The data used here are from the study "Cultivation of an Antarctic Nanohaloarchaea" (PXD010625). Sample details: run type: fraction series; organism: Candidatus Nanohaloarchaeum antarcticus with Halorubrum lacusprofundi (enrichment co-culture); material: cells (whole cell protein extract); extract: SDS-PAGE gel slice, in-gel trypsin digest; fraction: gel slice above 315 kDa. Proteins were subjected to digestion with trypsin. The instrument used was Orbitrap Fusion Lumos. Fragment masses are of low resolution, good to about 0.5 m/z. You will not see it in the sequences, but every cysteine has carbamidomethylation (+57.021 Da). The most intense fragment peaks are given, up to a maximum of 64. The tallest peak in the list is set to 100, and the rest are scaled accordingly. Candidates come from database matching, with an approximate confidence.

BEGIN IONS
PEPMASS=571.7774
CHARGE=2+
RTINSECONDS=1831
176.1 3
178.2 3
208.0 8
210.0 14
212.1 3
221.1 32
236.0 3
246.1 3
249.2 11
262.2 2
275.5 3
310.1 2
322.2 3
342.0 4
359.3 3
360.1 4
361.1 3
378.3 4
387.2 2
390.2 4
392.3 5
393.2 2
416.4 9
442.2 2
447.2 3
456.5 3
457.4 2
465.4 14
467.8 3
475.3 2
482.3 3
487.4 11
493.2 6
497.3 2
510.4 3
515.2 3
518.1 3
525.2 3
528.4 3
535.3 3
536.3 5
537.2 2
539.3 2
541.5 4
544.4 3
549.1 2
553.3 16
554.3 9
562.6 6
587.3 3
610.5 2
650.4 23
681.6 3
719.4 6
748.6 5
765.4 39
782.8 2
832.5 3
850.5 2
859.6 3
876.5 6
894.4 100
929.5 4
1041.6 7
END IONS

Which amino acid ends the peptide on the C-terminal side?
R (arginine).

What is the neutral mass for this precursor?
First m/z − 1.00728, then × 2: 1141.540 Da.

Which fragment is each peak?
y2 +AR = 246.1 | y3 +L = 359.3 | y4 +G = 416.4 | y5 +A = 487.4 | y6 +Y = 650.4 | y7 +D = 765.4 | y8 +E = 894.4 | y9 +F = 1041.6 | b2 +TF = 249.2 | b3 +E = 378.3 | b4 +D = 493.2 | y8-H2O = 876.5 | b3-H2O = 360.1 | a2 = 221.1

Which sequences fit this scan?
TFEDYAGLAR (high)

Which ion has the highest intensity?
Ion y8 is the peak at m/z 894.4: the last 8 residues (EDYAGLAR), charge 1+.

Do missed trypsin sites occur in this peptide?
Count: 0.